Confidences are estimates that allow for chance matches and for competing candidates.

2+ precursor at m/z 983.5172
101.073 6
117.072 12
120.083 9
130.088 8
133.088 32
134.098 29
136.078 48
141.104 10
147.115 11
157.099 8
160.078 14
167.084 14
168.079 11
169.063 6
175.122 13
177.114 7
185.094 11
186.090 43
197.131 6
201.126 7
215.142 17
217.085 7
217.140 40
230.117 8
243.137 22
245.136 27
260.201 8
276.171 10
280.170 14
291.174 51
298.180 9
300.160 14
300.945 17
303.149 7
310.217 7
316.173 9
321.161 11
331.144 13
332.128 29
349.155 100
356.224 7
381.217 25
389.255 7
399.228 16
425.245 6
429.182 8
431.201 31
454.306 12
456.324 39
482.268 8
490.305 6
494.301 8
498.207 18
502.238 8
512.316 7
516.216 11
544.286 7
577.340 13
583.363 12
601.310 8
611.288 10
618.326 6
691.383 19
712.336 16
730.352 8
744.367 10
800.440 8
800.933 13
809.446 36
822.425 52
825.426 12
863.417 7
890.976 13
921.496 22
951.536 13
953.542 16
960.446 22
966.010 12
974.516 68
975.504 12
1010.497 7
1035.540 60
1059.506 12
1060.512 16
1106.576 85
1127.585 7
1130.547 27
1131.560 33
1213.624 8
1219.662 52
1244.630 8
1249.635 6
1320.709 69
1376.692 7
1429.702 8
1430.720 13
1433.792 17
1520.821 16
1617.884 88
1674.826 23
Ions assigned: {"175.12": "y1", "276.17": "y2", "389.26": "y3", "490.31": "y4", "577.34": "y5", "691.38": "y6", "822.43": "y7", "921.50": "y8", "1035.54": "y9", "1106.58": "y10", "1219.66": "y11", "1320.71": "y12", "1433.79": "y13", "1520.82": "y14", "1617.88": "y15", "809.45": "y15 2+", "890.98": "y16 2+", "186.09": "b2", "349.16": "b3", "800.44": "y15-H2O 2+", "800.93": "y15-NH3 2+", "168.08": "b2-H2O", "169.06": "b2-NH3", "331.14": "b3-H2O", "332.13": "b3-NH3", "429.18": "b4-NH3", "516.22": "b5-NH3", "730.35": "b7-NH3", "1127.59": "b11-NH3", "101.07": "a1", "321.16": "a3", "974.52": "parent-H2O 2+", "157.10": "internal PS-CO", "167.08": "internal PS-H2O", "185.09": "internal PS", "197.13": "internal LT-H2O", "201.13": "internal SL", "215.14": "internal LT", "280.17": "internal PSL-H2O", "298.18": "internal PSL", "399.23": "internal PSLT", "512.32": "internal PSLTL", "136.08": "imm Y"}
Interpretation: QGYPSLTLANVMNSTLTR, 0.99
Chemical formula: C84H140N24O28S; Monoisotopic mass: 1964.9990 Da; Error: +10.6 ppm; Intensity explained: 56%; Bonds covered: 16 of 17

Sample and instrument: Sample details: material: bacterial cells; medium: meat simulation medium; time: exponential growth phase. Peptides were produced with trypsin as the protease. The peptide ions were fragmented by HCD; the mass spectrometer was Q Exactive HF-X.